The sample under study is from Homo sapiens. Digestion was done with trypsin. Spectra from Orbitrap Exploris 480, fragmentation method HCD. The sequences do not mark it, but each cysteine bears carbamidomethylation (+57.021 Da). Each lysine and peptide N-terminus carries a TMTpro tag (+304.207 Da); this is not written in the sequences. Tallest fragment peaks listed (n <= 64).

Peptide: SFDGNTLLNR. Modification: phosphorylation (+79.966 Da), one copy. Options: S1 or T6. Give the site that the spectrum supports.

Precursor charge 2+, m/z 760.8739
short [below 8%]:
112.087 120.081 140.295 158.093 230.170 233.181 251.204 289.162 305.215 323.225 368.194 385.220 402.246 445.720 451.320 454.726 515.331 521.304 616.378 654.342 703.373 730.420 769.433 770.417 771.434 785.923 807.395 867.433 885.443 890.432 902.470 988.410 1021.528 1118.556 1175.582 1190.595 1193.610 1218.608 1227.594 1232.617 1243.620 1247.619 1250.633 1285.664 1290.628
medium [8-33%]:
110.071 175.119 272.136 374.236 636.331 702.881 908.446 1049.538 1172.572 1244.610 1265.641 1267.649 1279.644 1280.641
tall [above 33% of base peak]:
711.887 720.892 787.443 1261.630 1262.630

S1 bears the modification, and the peptide is S(ph)FDGNTLLNR. What is seen for y7+ at 787.443, y8+ at 902.470 and y9+ at 1049.538 fits S1 and does not fit T6.

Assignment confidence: very strong
Fragment matches: 711.887 parent-H3PO4++, 787.443 y7+, 175.119 y1+, 636.331 b3-H3PO4+, 1049.538 y9+, 908.446 b6-H3PO4+, 272.136 y2-NH3+, 902.470 y8+, 305.215 tag ion, 1021.528 b7-H3PO4+, 515.331 y4+, 402.246 y3+, 807.395 b5-H3PO4+, 770.417 y7-NH3+, 616.378 y5+, 289.162 y2+, 885.443 y8-NH3+, 112.087 immonium R-NH3, 120.081 immonium F, 988.410 b6-H2O+, 385.220 y3-NH3+, 769.433 y7-H2O+, 521.304 b2-H3PO4+, 730.420 y6+, 158.093 y1-NH3+